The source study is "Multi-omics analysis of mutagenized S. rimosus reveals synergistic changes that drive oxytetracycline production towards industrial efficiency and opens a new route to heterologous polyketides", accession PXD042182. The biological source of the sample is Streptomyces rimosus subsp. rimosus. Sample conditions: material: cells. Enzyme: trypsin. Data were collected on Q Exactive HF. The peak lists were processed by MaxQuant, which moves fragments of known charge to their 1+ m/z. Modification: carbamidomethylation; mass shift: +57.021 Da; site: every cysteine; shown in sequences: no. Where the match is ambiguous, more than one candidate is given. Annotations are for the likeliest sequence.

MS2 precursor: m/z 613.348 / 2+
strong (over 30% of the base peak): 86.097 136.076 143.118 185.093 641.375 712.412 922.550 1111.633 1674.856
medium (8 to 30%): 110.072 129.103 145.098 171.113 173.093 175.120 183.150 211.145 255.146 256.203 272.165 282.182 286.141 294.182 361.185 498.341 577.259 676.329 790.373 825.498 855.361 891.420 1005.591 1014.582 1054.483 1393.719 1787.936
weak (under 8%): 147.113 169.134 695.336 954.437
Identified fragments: 86.097 [imm L/I], 143.118 [int(VA-CO)], 171.113 [int(VA)], 175.120 [y1], 183.150 [int(PL-CO)], 185.093 [b2-H2O], 211.145 [int(PL)], 282.182 [int(PLA)], 286.141 [b3-H2O], 641.375 [y6], 712.412 [y7], 825.498 [y8], 922.550 [y9], 1005.591 [y10-H2O]
Peptide: TTTPLAPVAQAR - fairly confident, 90%
Mods: none | Chemical formula: C53H92N16O17 | Calculated mass: 1224.6826 Da | Intensity explained: 54% | Cleavages seen: 5 of 11 | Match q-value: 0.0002 | Protein match: Demethylspheroidene O-methyltransferase (crtF1, A0ABY3YU44) | Protein's organism: Streptomyces rimosus | Precursor neutral mass: 1224.681 Da | Residues whose order the peaks leave open: P7-A11